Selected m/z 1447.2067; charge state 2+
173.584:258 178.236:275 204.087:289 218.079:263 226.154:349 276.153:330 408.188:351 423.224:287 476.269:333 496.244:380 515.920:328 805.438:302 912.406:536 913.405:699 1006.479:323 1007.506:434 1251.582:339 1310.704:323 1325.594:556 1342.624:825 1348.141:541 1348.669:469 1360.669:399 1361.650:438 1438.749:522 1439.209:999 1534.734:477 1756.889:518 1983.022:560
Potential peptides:
- AQGPAASAEEPKPVEAPAANSDQ[Deamidated]TVTVKE (moderate, 80%)
Observed mass: 2892.399 Da
Peaks accounted for: y2 276.153 | b5-NH3 408.188 | y4 476.269 | b6 496.244 | y7 805.438 | b10 912.406 | y9 1007.506 | b26-NH3 2+ 1251.582 | y13-H2O 1342.624 | y13 1360.669 | y17 1756.889

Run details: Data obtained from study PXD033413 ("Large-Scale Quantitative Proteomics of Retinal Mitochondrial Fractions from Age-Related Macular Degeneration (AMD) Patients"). Source species: Homo sapiens. Conditions of this sample: material: retinal pigment epithelium, organelle-enriched fraction; clinical group: early AMD (Minnesota Grading System stage 2). Enzyme used for proteolysis: trypsin. Acquired on Orbitrap Fusion Lumos.